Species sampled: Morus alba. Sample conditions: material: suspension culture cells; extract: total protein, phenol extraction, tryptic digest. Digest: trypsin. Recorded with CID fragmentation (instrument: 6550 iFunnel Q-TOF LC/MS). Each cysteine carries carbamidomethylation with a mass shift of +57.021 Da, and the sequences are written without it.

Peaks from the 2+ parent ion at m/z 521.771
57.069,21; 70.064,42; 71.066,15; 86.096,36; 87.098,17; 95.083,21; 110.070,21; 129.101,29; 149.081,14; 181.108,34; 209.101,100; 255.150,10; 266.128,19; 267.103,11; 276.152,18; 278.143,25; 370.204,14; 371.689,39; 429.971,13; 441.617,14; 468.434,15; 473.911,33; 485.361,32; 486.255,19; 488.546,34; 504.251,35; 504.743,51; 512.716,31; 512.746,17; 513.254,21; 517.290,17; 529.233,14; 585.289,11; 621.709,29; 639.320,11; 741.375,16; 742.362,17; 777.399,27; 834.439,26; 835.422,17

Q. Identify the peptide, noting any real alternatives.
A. AHGPYIAGEK
How sure: 98%

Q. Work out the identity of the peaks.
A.
276.152 y2
517.290 y5
777.399 y7
834.439 y8
486.255 y9(2+)
209.101 b2
266.128 b3
639.320 b6
129.101 y1-H2O
181.108 a2
513.254 p-NH3(2+)
70.064 immonium P
86.096 immonium L/I
110.070 immonium H

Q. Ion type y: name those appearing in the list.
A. y2, y5, y7, y8 and y9.

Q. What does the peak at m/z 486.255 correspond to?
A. The peak at m/z 486.255 belongs to y9(2+), i.e. the last 9 residues (HGPYIAGEK), charge 2+.

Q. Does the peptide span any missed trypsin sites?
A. Zero missed sites.